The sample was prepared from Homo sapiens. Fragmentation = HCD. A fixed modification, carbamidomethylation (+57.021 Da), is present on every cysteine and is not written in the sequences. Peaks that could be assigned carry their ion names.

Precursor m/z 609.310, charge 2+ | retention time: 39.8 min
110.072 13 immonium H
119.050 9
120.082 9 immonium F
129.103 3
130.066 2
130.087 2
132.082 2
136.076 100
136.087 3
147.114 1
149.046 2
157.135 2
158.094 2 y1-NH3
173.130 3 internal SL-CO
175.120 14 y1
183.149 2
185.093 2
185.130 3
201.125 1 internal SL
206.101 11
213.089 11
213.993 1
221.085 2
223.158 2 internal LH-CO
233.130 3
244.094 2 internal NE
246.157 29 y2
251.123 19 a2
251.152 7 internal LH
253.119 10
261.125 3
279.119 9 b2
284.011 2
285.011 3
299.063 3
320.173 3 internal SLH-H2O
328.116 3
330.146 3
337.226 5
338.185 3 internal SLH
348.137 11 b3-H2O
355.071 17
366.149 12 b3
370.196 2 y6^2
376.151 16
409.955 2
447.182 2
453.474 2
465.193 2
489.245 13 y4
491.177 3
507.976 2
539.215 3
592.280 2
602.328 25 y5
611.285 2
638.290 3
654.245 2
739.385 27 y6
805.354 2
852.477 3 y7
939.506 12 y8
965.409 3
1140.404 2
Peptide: MFSLHLNEAR
ID confidence: 0.99
Intensity explained: 46% | Source protein: Kinetochore protein Spc25 (SPC25, Q9HBM1) | Species: Homo sapiens